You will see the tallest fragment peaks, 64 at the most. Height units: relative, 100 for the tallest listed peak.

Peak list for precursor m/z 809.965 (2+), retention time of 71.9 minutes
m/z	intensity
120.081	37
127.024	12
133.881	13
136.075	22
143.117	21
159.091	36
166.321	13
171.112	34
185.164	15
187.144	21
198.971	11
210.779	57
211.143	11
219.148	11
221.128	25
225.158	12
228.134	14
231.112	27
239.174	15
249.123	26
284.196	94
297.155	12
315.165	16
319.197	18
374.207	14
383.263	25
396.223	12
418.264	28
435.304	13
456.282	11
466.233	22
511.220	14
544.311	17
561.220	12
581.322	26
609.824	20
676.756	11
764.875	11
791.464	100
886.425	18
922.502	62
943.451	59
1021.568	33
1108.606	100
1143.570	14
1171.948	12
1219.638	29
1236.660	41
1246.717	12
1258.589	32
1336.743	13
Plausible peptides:
1. GIIVQSVMPLYVATK (confident)
Formula: C75H127N17O20S; Backbone bonds with an ion: 10 of 14; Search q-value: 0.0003; From protein: Very-long-chain 3-oxoacyl-CoA reductase-B-like (LOC116298883, A0A6P8I5V7); Precursor neutral mass: 1617.915 Da; Residues the ladder does not order: G1-I2, P9-L10, A13-K15
Assigned peaks: 136.08 -> imm. Y, 143.12 -> a2, 171.11 -> b2, 211.14 -> int(PL), 228.13 -> int(VQ), 284.20 -> b3, 297.16 -> int(VQS-H2O), 315.17 -> int(VQS), 319.20 -> y3, 374.21 -> int(PLY), 383.26 -> b4, 418.26 -> y4, 544.31 -> int(PLYVA), 581.32 -> y5, 609.82 -> y11-H2O 2+, 791.46 -> y7, 922.50 -> y8, 1021.57 -> y9, 1108.61 -> y10, 1219.64 -> y11-NH3, 1236.66 -> y11
Probable co-eluting peptide: FTLDSLGSGLYTSMK (2+), giving 249.12 -> b2, 466.23 -> y4, 886.43 -> y8, 943.45 -> y9, 1143.57 -> y11, 1258.59 -> y12

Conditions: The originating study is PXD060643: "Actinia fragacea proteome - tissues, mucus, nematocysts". This sample is of Actinia fragacea origin. Sample details: material: nematocysts; extract: SDT buffer protein extract, trypsin digest. The enzyme used for digestion was trypsin. Run on Q Exactive HF.